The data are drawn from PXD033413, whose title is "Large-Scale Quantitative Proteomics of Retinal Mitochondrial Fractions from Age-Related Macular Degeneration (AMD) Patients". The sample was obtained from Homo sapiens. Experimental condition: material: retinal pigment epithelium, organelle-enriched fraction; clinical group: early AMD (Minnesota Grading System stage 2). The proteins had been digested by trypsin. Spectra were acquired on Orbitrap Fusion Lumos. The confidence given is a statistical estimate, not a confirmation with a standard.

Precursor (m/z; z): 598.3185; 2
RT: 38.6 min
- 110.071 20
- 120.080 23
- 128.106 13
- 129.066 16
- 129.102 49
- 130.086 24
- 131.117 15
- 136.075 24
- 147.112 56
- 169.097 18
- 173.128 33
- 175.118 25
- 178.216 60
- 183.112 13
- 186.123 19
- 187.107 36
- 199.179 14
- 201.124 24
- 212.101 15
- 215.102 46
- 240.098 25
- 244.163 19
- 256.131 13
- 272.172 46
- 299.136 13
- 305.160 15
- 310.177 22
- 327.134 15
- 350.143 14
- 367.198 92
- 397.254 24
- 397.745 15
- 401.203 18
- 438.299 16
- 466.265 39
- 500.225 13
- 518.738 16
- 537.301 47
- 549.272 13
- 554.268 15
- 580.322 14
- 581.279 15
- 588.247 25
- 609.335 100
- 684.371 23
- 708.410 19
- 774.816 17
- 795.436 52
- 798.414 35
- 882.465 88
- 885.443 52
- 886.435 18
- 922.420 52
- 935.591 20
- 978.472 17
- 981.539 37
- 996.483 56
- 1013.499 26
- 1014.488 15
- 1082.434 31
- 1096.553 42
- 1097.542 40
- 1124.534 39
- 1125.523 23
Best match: VDVSSVPDHLK
Conf.: secure, 99%
Error: -1.7 ppm
Share of listed intensity explained: 33%
Bond coverage: 8 of 10
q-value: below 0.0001
From protein: Intermembrane lipid transfer protein VPS13C (VPS13C, Q709C8)
Position in protein: 1908-1918
Measured neutral mass: 1194.622 Da
Stretches of unproven order: P7-D8, H9-L10
Peak annotations: 609.335 [y5]; 882.465 [y8]; 147.112 [y1]; 795.436 [y7]; 129.102 [y1-H2O]; 215.102 [b2]; 1096.553 [y10]; 981.539 [y9]; 187.107 [a2]; 130.086 [y1-NH3]; 397.254 [y3]; 110.071 [H immonium]; 708.410 [y6]; 401.203 [b4]; 350.143 [PDH internal]